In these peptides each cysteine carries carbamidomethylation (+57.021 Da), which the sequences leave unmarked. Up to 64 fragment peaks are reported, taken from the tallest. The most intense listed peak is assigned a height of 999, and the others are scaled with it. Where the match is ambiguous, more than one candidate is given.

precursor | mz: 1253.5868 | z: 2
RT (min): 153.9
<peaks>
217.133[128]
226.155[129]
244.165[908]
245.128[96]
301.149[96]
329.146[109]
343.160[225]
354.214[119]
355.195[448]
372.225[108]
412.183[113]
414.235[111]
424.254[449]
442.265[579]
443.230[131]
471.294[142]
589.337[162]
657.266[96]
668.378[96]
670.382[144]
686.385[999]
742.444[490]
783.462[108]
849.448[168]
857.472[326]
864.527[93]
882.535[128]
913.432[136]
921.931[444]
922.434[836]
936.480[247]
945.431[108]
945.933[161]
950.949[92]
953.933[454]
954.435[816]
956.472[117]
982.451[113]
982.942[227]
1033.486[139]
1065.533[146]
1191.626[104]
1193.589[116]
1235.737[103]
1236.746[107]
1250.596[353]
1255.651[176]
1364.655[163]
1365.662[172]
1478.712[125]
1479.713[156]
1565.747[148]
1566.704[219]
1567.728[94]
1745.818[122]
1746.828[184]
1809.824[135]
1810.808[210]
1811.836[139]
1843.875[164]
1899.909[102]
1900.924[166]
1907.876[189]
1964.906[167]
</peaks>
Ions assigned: 244.165 y2 +PK; 442.265 y4 +PT; 589.337 y5 +F; 686.385 y6 +P; 849.448 y7 +Y; 936.480 y8 +S; 1065.533 y9 +E; 1193.589 y11 +GA; 1250.596 y12 +G; 1364.655 y13 +N; 1478.712 y14 +N; 1565.747 y15 +S; 1809.824 y17 +PM(+15.99); 953.933 y18^2 +P; 982.451 y19^2 +G; 343.160 b4; 226.155 y2-18; 424.254 y4-18; 668.378 y6-18; 1745.818 y17-64; 921.931 y18-64^2; 945.431 y18-17^2; 329.146 GGDV internal; 355.195 VTGP internal; 443.230 PFPT internal; 657.266 PPM(+15.99)SNN internal; 922.434 y18-64^2 13C; 945.933 y18-17^2 13C; 954.435 y18^2 13C; 1365.662 y13 13C; 1479.713 y14 13C; 1746.828 y17-64 13C
Call: IGGDVTGPPM(+15.99)SNNGGAESYPFPTPK
Estimated confidence: confident, 99%
Monoisotopic mass: 2505.1482 Da; Precursor error: +4.3 ppm; Cleavages seen: 16 of 24; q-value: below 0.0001; Observed mass: 2505.159 Da; Order not fixed by the main ion series: I1-D4, V5-T6, P9-M10, G15-A16, P22-T23, P24-K25

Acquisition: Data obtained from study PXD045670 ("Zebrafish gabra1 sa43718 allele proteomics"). The origin of the sample is Danio rerio. Sample details: material: whole brain homogenate. Proteins were proteolysed with trypsin. What were the spectra measured on? Q Exactive.